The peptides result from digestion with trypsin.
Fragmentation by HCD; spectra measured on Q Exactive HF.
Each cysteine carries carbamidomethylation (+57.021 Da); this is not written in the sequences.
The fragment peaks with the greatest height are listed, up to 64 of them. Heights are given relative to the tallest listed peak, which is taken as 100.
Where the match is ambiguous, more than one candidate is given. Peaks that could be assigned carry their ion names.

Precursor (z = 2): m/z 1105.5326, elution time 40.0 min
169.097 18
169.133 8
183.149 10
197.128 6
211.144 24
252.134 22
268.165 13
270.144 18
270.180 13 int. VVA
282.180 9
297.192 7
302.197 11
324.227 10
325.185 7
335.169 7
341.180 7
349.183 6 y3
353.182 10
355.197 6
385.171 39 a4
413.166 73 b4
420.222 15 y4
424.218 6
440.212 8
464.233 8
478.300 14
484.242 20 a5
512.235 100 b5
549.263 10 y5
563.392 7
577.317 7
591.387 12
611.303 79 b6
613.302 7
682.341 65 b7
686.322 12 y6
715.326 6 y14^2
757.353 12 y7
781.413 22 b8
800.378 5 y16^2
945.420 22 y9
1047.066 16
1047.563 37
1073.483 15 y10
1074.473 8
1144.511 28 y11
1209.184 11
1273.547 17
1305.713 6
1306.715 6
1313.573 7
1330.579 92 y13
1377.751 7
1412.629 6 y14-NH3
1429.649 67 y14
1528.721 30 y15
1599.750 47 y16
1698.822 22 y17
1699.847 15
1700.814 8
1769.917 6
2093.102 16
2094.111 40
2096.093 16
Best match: (-17.03)-QSDVVVAVVGEAQGMAHEASSR 99%
Elemental formula: C91H148N28O34S
Calculated mass: 2209.0433 Da
Mass error: +3.3 ppm
Explained intensity: 63%
Bond coverage: 14 of 21
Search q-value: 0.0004
Observed mass: 2209.051 Da
Stretches of unproven order: Q1-V4, G10-E11, G14-M15, S20-R22